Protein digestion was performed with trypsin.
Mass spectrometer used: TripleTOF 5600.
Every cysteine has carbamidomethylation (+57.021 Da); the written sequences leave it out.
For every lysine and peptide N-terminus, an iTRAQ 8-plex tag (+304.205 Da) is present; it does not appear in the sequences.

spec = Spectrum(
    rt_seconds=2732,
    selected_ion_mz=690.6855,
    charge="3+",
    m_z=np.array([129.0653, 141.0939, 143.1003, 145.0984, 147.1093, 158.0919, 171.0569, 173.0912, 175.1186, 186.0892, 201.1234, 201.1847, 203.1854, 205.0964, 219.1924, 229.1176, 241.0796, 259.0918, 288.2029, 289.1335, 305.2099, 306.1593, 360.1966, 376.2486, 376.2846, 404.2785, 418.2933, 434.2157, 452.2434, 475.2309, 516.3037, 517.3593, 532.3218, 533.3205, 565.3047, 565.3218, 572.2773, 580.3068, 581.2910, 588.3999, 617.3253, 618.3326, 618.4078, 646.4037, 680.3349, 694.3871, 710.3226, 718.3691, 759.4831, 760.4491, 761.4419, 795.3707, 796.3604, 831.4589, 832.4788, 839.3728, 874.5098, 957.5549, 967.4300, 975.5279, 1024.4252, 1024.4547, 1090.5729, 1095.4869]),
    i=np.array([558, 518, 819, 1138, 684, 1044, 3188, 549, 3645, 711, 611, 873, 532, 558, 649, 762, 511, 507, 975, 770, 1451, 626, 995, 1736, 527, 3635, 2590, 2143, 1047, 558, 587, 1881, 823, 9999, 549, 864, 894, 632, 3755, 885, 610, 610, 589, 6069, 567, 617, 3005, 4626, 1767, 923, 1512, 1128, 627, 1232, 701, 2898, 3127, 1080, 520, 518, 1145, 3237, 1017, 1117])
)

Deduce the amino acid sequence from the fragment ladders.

Given a precursor m/z of 690.6855 and a charge of 3+, the neutral mass equals 2069.035 Da.

y ions: C-terminus first, starting mass water plus a proton (19.018):
y1 175.1186: +156.1008 = R
y2 306.1593: +131.0407 = M
y ion 434.2157: +128.0564 = a gap that may be Q, or A + G (this step gives no order)
y ion 581.2910: +147.0753 = F
y ion 710.3226: +129.0316 = E
y ion 839.3728: +129.0502 = E
y ion 967.4300: +128.0572 = Q
y ion 1024.4547: +57.0247 = G
y ion 1095.4869: +71.0322 = A
Delta mass, final y ion to intact peptide (MH+): 974.56 = unidentified residues

b-ion series, N-terminus onward, starting at 1.007 (a proton):
b1 418.2933: +417.2860 = L/I with the terminal +304.21
b2 533.3205: +115.0272 = D
b3 646.4037: +113.0832 = L/I
b4 759.4831: +113.0794 = L/I
b5 874.5098: +115.0267 = D

Between the cleavages of b 874.5098 and y 1095.4869, by the precursor mass: 101.05 = T

Result: LDLLDTAGQEEF<gap 128.0564>MR, incomplete where a mass is shown. Any L could be I.

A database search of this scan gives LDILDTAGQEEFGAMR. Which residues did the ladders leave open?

GA accounts for the 128.0564 gap (calc. 128.059).
Its calculated mass is 2069.041 Da, and the precursor gives 2069.035.

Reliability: almost certain, 99%
Fragment assignments: int AG 129.0653, int TA-CO 145.0984, y1-NH3 158.0919, int TA 173.0912, y1 175.1186, int DI-CO 201.1234, int FG 205.0964, int DI 229.1176, int EE-H2O 241.0796, int EE 259.0918, y2-NH3 289.1335, intact tag 305.2099, y2 306.1593, b1 418.2933, y4 434.2157, b2 533.3205, y5 581.2910, a3 618.4078, b3 646.4037, y6 710.3226, b4 759.4831, y7 839.3728, b5 874.5098, b6-H2O 957.5549, y8 967.4300, y9 1024.4547, y10 1095.4869